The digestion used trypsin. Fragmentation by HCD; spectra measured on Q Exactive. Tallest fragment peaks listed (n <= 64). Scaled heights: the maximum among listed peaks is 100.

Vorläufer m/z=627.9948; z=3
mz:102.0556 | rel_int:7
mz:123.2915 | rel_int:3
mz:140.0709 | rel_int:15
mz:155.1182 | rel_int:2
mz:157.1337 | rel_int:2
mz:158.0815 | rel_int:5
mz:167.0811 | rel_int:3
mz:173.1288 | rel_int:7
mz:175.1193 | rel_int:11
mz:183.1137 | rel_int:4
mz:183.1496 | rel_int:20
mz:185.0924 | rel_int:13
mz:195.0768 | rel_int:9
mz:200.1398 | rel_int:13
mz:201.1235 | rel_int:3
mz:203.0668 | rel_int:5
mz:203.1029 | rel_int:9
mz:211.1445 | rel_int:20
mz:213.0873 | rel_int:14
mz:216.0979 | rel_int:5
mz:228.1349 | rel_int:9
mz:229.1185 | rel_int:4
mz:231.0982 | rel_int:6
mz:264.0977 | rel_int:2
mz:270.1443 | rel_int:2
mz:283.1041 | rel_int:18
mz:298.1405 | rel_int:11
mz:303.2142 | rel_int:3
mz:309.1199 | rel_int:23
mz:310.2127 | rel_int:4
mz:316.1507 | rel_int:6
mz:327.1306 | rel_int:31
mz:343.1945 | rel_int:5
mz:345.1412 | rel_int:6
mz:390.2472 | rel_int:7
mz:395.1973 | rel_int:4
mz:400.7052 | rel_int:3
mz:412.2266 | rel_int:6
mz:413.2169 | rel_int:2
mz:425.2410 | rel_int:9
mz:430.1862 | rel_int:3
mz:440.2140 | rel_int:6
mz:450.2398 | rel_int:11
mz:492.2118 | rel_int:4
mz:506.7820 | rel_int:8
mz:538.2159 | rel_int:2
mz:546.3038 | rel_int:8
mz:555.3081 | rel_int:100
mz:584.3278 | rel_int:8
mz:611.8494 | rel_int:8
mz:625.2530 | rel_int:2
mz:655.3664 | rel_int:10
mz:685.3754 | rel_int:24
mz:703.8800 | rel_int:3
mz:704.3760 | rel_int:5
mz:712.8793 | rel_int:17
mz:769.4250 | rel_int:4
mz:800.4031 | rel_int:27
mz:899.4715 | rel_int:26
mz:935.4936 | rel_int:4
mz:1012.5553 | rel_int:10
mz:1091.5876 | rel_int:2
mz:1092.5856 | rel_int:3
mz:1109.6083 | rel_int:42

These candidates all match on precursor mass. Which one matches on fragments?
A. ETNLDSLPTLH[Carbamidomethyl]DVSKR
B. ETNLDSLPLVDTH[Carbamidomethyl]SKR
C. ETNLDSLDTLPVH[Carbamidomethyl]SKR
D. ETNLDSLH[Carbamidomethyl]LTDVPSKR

The answer is B. Totals of matched b and y ions: 13 for A, 20 for B, 12 for C and 11 for D.

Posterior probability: 90%
Matched peaks:
mz,ion
175.12,y1+
303.21,y2+
390.25,y3+
584.33,y4+
685.38,y5+
343.19,y5++
800.40,y6+
400.71,y6++
899.47,y7+
450.24,y7++
1012.56,y8+
506.78,y8++
1109.61,y9+
555.31,y9++
611.85,y10++
655.37,y11++
712.88,y12++
769.43,y13++
231.10,b2+
345.14,b3+
1092.59,y9-NH3+
546.30,y9-H2O++
703.88,y12-H2O++
213.09,b2-H2O+
327.13,b3-H2O+
440.21,b4-H2O+
102.06,a1+
203.10,a2+
173.13,internal SL-CO
183.11,internal SL-H2O
183.15,internal LP-CO
200.14,internal NL-CO
201.12,internal SL
203.07,internal DS
211.14,internal LP
216.10,internal TN
228.13,internal NL
229.12,internal LD
298.14,internal LDS-H2O
310.21,internal PLV
316.15,internal LDS
425.24,internal PLVD
704.38,y12-H2O++ isotope